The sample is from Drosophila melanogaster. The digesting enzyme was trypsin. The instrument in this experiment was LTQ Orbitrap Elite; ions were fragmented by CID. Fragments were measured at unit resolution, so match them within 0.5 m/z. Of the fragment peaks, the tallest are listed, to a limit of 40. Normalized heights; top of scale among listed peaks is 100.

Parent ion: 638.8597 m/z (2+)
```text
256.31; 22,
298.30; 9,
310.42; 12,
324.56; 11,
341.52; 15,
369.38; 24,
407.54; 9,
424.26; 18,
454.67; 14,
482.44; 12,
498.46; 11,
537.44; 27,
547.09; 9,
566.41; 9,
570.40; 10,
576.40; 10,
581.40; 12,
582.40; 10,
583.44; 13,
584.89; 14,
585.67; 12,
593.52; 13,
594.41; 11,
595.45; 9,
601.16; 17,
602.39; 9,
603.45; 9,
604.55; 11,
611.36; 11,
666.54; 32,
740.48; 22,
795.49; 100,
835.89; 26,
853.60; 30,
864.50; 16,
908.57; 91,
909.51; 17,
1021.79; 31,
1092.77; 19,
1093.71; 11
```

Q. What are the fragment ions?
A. 310.42 [y2 +YK]; 424.26 [y3 +N]; 537.44 [y4 +I]; 666.54 [y5 +E]; 795.49 [y6 +E]; 908.57 [y7 +L]; 1021.79 [y8 +I]; 1092.77 [y9 +A]; 547.09 [y9^2+]; 256.31 [b3 +ALA]; 369.38 [b4 +I]; 482.44 [b5 +L]; 611.36 [b6 +E]; 740.48 [b7 +E]; 853.60 [b8 +I]; 593.52 [b6-H2O]; 909.51 [y7 isotope]; 1093.71 [y9 isotope]

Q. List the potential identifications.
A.
* ALAILEEINYK - almost certain

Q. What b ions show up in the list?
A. b3, b4, b5, b6, b7 and b8.

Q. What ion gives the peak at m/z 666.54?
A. mz=666.54; ion=y5; description=the last 5 residues (EINYK), charge 1+

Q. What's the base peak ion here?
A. The ion observed at m/z 795.49 is y6. It represents the last 6 residues (EEINYK), charge 1+.

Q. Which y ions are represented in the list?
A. y2, y3, y4, y5, y6, y7, y8 and y9.